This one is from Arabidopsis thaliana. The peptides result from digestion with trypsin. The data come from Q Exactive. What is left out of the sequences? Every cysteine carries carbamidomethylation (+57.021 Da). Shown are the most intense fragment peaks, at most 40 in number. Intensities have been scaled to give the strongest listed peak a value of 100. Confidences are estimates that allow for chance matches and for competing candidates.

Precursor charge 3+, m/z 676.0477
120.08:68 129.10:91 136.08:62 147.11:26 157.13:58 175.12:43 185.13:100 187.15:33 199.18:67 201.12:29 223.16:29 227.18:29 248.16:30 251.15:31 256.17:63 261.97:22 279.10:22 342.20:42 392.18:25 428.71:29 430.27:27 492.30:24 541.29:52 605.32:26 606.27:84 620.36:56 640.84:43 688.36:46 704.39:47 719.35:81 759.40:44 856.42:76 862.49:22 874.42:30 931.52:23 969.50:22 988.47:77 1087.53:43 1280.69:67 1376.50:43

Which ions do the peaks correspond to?
136.08  Imm-Y
175.12  y1
199.18  a2
227.18  b2
342.20  b3
392.18  internal-LDY
428.71  y7²⁺
606.27  y5
640.84  y11²⁺
719.35  y6
856.42  y7
969.50  y8
1280.69  y11

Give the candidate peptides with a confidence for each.
LLDYIKPTLIHIMENGR
Assignment confidence: firm